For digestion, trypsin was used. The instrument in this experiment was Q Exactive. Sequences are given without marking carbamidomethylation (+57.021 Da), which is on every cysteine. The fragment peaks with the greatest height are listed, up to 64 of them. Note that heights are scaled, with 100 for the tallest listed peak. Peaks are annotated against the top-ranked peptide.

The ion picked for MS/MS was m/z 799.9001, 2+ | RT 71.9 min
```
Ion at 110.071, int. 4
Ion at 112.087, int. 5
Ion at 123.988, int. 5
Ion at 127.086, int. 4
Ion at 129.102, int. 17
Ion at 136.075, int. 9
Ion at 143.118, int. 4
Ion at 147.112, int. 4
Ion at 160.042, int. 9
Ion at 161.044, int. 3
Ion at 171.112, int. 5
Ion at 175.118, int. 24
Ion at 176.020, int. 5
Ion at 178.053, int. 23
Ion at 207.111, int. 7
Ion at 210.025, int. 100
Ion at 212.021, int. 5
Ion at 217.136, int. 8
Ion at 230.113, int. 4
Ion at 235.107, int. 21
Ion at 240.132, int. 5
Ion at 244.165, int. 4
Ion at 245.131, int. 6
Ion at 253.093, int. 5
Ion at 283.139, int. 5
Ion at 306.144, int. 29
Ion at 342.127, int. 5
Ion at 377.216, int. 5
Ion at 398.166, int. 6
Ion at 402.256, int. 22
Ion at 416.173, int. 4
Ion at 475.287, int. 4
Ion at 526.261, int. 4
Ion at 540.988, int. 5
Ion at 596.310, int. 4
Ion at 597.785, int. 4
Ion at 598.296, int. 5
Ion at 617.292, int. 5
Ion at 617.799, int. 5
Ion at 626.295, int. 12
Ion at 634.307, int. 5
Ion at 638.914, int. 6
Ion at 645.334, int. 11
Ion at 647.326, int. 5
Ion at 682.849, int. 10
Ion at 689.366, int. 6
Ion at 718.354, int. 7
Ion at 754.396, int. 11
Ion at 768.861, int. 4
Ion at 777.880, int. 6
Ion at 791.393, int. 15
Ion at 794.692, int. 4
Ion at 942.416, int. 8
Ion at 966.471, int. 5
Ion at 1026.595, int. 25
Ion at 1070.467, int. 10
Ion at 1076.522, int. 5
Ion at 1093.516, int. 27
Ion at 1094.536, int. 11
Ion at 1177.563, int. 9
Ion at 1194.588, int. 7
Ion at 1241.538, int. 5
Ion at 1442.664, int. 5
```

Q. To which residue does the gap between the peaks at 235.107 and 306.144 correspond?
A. Peak-to-peak difference 71.037; matches alanine (A), residue mass 71.037.

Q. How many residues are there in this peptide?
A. Number of residues: 14.

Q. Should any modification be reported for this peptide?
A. No, there is none to report.

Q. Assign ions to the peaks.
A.
| m/z | ion |
|---|---|
| 175.118 | y(1) |
| 402.256 | y(3) |
| 689.366 | y(6) |
| 1194.588 | y(10) |
| 647.326 | y(11)++ |
| 682.849 | y(12)++ |
| 235.107 | b(2) |
| 306.144 | b(3) |
| 1076.522 | y(9)-NH3 |
| 1177.563 | y(10)-NH3 |
| 617.292 | b(6)-NH3 |
| 207.111 | a(2) |
| 791.393 | prec-NH3++ |
| 112.087 | Imm-R-NH3 |
| 136.075 | Imm-Y |

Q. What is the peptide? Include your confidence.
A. YAAVTQFEATDARR [0.99]

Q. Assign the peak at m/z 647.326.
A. m/z 647.326 is labelled y(11)++, which refers to the last 11 residues (VTQFEATDARR), charge 2+.

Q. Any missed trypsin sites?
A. n = 1; after R13.